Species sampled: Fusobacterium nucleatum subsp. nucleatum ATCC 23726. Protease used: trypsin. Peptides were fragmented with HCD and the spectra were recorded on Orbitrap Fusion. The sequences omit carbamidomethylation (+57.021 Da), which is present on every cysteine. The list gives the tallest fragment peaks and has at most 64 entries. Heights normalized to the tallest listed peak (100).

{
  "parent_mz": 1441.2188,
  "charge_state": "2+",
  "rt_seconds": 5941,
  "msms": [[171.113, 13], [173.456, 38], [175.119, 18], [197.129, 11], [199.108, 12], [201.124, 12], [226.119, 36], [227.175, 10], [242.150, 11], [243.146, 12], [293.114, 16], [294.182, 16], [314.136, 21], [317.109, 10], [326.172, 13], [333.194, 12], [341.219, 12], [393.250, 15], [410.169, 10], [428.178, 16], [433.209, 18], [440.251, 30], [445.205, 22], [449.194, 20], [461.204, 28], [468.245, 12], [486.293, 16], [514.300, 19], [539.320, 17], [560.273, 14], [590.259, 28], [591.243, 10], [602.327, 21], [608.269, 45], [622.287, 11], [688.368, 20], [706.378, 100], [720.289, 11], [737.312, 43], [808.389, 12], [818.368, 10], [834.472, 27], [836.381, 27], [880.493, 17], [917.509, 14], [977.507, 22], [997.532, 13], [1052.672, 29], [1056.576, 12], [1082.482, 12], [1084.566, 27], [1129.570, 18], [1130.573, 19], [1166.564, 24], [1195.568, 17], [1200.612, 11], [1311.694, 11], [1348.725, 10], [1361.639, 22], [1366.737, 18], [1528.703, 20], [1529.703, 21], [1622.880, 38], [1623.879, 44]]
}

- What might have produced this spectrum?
  DSNKYEVYM[+15.9949]LPTLQVSYKPTDFVK, probability 99%

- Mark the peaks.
  314.136 (PTD internal) | 317.109 (b3) | 341.219 (LQV internal) | 393.250 (y3) | 428.178 (b4-NH3) | 440.251 (PTLQ internal) | 445.205 (b4) | 461.204 (PTDF internal) | 539.320 (PTLQV internal) | 560.273 (PTDFV internal) | 590.259 (b5-H2O) | 591.243 (b5-NH3) | 608.269 (b5) | 688.368 (y6-H2O) | 706.378 (y6) | 720.289 (b6-NH3) | 737.312 (b6) | 808.389 (a7) | 818.368 (b7-H2O) | 834.472 (y7) | 836.381 (b7) | 997.532 (y8) | 1082.482 (b9-CH4SO) | 1084.566 (y9) | 1195.568 (b10-CH4SO) | 1311.694 (y11) | 1622.880 (y14) | 1623.879 (y14 M+1)

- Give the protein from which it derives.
  Major outer membrane protein (HMPREF0397_1003, D5RCR8), residues 308 to 331.

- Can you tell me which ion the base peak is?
  You are looking at y6 at m/z 706.378, which corresponds to the last 6 residues (PTDFVK), charge 1+.